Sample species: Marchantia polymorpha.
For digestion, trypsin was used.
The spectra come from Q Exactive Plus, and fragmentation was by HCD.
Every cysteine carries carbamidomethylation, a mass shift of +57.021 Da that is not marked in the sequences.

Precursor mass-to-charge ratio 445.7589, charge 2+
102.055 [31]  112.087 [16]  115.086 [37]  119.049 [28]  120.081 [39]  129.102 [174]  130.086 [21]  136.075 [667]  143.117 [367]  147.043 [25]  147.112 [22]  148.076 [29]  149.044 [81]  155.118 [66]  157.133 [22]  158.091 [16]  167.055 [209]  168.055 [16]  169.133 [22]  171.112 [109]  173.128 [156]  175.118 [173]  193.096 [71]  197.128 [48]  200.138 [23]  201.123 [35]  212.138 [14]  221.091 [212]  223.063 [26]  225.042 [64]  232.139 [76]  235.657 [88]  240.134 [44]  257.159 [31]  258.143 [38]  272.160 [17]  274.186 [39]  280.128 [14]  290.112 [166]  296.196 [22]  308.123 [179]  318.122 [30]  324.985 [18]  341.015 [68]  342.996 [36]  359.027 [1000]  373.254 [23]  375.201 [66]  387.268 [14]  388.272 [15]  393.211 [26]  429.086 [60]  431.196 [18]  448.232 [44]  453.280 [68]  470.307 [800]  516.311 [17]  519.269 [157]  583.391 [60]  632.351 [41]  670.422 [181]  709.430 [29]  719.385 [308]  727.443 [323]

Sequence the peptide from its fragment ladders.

Precursor m/z = 445.7589, charge = 2+, neutral mass = 889.503 Da.

In the y series, reading runs from the C-terminus and begins at water plus a proton (19.018):
y1 175.118: +156.100 = R
y2 274.186: +99.068 = V
y3 373.254: +99.068 = V
y4 470.307: +97.053 = P
y5 583.391: +113.084 = L/I
y6 670.422: +87.031 = S
y7 727.443: +57.021 = G
Gap between the last y ion and the whole peptide (MH+): 163.07 = Y

b ladder (N-terminus first), start = proton (1.007):
b2 221.091: +220.084 = a gap consistent with G + Y
b3 308.123: +87.032 = S

We match the spectrum to YGSIPVVR, calculated mass 889.502 Da. The steps do not tell L from I, so the letters chosen there are not shown by the ladders.

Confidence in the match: 99%
Assignments: y1 = 175.12, y2 = 274.19, y3 = 373.25, y4 = 470.31, y4++ = 235.66, y5 = 583.39, y6 = 670.42, y7 = 727.44, b2 = 221.09, b3 = 308.12, y1-NH3 = 158.09, y2-NH3 = 257.16, y4-NH3 = 453.28, y7-H2O = 709.43, b3-H2O = 290.11, a2 = 193.10, a3 = 280.13, internal PV-CO = 169.13, internal SI-CO = 173.13, internal PV = 197.13, internal SI = 201.12, internal GSI-H2O = 240.13, internal GSI = 258.14, internal PVV = 296.20, R-NH3 immonium = 112.09, Y immonium = 136.08